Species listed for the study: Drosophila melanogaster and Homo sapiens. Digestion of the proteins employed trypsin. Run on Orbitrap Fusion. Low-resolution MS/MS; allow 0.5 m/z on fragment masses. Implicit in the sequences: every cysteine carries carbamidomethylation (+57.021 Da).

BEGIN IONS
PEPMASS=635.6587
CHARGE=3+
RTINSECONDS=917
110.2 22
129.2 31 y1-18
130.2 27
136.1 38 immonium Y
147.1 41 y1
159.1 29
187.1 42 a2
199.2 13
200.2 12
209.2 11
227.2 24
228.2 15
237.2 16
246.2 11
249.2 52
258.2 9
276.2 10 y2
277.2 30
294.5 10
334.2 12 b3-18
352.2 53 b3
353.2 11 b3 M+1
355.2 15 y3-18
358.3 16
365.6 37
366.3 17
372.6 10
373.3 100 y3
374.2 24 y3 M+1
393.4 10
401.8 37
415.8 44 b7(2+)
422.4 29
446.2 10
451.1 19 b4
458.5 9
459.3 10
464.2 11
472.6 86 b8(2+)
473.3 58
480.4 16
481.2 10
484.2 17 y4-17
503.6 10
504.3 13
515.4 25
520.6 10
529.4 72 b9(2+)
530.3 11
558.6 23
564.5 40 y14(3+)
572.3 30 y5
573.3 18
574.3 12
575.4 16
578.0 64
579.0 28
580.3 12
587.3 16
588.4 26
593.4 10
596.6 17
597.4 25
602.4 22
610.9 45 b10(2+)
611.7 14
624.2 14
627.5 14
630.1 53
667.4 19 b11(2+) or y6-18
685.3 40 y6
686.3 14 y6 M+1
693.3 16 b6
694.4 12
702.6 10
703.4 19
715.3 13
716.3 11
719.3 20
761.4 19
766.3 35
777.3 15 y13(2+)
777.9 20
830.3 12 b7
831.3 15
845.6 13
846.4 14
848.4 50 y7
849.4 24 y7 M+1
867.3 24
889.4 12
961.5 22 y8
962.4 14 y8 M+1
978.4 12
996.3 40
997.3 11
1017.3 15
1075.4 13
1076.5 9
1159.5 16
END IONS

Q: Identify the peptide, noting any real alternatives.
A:
- DVHVQNHNLYIAQPEK: 0.99

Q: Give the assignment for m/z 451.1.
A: m/z 451.1 corresponds to b4, i.e. the first 4 residues (DVHV), charge 1+.

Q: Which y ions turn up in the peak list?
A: y1, y2, y3, y5, y6, y7, y8, y13 and y14.

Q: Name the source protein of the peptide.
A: PCI domain-containing protein 2 homolog (PCID2, Q9VTL1, Drosophila melanogaster), residues 32 to 47.

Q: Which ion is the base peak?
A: m/z 373.3 = y3; the last 3 residues (PEK), charge 1+.